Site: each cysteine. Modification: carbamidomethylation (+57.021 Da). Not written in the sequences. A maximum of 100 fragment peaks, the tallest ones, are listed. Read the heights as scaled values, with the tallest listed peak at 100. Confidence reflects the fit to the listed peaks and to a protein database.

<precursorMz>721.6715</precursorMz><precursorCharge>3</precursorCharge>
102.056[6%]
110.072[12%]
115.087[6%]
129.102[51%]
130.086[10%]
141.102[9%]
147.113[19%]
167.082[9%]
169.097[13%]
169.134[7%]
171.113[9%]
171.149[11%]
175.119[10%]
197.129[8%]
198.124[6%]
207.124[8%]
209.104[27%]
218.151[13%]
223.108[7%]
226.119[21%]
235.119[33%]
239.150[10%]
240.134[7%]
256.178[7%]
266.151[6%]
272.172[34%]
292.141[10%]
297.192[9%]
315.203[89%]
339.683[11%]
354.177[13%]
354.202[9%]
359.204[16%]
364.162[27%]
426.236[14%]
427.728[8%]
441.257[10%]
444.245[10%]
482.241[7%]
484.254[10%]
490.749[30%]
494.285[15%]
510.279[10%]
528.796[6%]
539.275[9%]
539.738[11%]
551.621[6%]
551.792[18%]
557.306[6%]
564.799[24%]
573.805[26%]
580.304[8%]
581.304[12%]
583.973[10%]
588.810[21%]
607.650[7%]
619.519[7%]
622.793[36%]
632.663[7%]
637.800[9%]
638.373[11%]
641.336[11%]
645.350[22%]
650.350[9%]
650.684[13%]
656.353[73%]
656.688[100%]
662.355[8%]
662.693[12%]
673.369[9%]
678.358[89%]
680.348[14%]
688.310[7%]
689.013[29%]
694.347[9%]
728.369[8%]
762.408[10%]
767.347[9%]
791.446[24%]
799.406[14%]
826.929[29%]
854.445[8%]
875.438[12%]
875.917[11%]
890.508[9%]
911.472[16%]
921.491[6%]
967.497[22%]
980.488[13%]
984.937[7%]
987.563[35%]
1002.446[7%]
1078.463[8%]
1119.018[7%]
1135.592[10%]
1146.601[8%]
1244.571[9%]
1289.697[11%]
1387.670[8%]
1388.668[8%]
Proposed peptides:
  VRANS[+79.9663]KSEGS[+79.9663]PVLPHEPAK | 70%
  VRANSKS[+79.9663]EGS[+79.9663]PVLPHEPAK | 25%
Marked peaks, taking the likeliest candidate:
  102.056 Imm-E
  110.072 Imm-H
  129.102 y_1-H2O+
  130.086 y_1-NH3+
  147.113 y_1+
  218.151 y_2+
  239.150 b_2-NH3+
  256.178 b_2+
  297.192 y_3-H2O+
  315.203 y_3+
  339.683 y_6++
  364.162 PHE internal
  426.236 y_4-H2O+
  427.728 b_8-H3PO4++
  441.257 b_4+
  444.245 y_4+
  494.285 y_9++
  510.279 b_5-H3PO4+
  528.796 y_10-H3PO4++
  539.738 b_10-H3PO4++
  557.306 y_11-H3PO4++
  581.304 y_5+
  637.800 b_12-H3PO4++
  638.373 b_6-H3PO4+
  673.369 PVLPHE internal
  678.358 y_6+
  689.013 p-H3PO4+++
  694.347 b_13-H3PO4++
  791.446 y_7+
  854.445 b_8-H3PO4+
  875.917 b_16-H3PO4++
  890.508 y_8+
  911.472 b_9-H3PO4+
  987.563 y_9+
  1078.463 b_10-H3PO4+
  1387.670 b_13-H3PO4+
  1388.668 b_13-H3PO4+ isotope

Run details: The sample originates from Homo sapiens. Experimental condition: material: cultured cells (cell line). The instrument was Q Exactive HF.